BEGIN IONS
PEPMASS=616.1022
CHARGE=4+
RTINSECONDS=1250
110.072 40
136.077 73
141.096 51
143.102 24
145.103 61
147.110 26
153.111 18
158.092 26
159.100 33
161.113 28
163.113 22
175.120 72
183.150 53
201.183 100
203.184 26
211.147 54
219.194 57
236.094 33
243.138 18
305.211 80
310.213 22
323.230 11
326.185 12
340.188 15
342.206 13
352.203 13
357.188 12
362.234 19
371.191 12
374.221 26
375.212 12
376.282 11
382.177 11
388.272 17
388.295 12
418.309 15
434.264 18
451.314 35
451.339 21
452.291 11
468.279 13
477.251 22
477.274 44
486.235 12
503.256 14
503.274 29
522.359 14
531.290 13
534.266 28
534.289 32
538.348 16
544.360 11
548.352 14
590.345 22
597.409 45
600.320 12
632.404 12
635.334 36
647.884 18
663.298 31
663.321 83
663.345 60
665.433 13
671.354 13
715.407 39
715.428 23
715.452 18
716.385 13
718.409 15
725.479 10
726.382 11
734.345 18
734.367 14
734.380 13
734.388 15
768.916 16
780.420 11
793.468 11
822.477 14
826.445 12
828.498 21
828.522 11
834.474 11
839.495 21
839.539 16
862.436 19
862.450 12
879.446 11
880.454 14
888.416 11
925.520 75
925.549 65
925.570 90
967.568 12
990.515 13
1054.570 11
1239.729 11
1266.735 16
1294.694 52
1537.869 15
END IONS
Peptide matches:
1. (itraq8)-GDGEAQK(itraq8)LEPLVIEQAR (99%)
Modifications: an iTRAQ 8-plex tag on the N-terminus and an iTRAQ 8-plex tag on K7; Precursor mass error: -0.0 ppm; Backbone bonds with an ion: 12 of 16; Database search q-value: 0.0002; Order taken from the database: D2-G3, K7-L8, V12-I13, Q15-A16
Assignments: 158.092 (y1-17) | 175.120 (y1) | 305.211 (tag ion) | 357.188 (y3-17) | 362.234 (b1) | 374.221 (y3) | 486.235 (y4-17) | 503.256 (y4) | 534.289 (b3) | 635.334 (a4) | 663.321 (b4) | 715.407 (y6) | 734.367 (b5) | 768.916 (b9(2+)) | 828.498 (y7) | 862.436 (b6) | 925.549 (y8) | 1054.570 (y9)

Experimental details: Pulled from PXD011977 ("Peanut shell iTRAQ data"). Species: Arachis hypogaea. Sample conditions: run type: fraction series; material: shell; extract: high-pH reversed-phase peptide fraction; itraq channels: mixed treatment conditions. Digestion was done with trypsin. Spectrometer: TripleTOF 5600.